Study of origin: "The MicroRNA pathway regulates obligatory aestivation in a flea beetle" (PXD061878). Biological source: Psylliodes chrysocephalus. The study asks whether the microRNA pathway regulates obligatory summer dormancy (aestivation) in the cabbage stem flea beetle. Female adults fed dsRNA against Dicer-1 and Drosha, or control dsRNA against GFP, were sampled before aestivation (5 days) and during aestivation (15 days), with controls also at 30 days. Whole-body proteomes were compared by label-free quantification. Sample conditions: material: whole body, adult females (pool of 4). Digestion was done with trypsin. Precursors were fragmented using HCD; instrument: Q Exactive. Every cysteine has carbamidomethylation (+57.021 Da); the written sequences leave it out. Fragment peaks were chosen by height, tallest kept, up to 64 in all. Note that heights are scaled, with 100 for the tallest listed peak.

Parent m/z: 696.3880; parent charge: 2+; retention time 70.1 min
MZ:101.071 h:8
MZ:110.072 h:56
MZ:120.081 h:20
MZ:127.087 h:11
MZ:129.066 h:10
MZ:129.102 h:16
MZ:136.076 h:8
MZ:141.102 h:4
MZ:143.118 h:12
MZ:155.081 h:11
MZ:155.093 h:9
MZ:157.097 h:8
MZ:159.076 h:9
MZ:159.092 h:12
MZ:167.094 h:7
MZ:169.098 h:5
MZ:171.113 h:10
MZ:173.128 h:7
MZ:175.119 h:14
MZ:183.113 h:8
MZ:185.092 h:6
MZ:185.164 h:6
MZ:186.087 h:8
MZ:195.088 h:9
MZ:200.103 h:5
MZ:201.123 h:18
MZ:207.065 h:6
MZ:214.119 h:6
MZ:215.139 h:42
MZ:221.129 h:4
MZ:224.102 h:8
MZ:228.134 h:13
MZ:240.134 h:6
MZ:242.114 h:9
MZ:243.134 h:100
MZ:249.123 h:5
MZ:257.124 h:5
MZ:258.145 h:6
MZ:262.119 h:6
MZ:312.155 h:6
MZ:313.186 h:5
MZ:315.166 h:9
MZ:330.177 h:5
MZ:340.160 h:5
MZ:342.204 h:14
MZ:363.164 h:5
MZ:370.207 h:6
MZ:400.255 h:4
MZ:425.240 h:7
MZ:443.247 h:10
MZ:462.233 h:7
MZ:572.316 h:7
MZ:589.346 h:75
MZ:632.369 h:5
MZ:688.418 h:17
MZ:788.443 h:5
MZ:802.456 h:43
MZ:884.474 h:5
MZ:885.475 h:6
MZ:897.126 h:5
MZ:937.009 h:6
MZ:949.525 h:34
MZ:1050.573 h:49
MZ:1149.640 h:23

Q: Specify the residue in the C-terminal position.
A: Arginine [R].

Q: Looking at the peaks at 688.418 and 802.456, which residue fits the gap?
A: The interval measures 114.038 and matches asparagine (N), residue mass 114.043.

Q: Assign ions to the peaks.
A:
y1 +R: 175.12
y5: 589.35
y6 +V: 688.42
y7 +N: 802.46
y8 +F: 949.53
y9 +T: 1050.57
y10 +V: 1149.64
b2 +LE: 243.13
b3 +V: 342.20
b4 +T: 443.25
b4-H2O: 425.24
a2: 215.14
AV-CO internal: 143.12
AV internal: 171.11
VT-CO internal: 173.13
VT-H2O internal: 183.11
VT internal: 201.12
NV internal: 214.12
TF-CO internal: 221.13
TF internal: 249.12
FN internal: 262.12
TFN internal: 363.16
VTFN internal: 462.23
immonium F: 120.08

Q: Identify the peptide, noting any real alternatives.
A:
* LEVTFNVPFAVR [99%]

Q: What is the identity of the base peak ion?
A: m/z 243.134 is due to b2, that is, the first 2 residues (LE), charge 1+.